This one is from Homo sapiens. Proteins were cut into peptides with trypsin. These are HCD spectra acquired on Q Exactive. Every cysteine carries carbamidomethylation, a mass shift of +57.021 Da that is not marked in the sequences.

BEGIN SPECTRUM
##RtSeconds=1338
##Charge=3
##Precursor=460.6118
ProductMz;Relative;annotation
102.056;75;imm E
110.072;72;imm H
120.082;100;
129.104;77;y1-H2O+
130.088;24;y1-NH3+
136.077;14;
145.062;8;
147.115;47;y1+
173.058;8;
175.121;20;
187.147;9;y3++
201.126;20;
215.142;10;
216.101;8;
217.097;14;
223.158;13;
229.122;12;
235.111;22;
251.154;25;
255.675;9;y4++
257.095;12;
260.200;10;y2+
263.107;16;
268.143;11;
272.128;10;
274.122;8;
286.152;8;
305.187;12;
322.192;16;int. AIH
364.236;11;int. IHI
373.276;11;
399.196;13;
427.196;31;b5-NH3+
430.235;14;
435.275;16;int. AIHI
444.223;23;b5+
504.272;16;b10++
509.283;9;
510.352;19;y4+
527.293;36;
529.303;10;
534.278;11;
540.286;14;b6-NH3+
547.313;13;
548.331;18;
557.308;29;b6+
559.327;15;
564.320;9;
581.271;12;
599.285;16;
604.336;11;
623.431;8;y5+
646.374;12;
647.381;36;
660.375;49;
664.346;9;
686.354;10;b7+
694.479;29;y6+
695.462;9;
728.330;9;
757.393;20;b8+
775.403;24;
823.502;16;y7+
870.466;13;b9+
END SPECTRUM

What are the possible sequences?
KGSGNLEAIHIIK - 99%

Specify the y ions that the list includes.
y1, y2, y3, y4, y5, y6 and y7.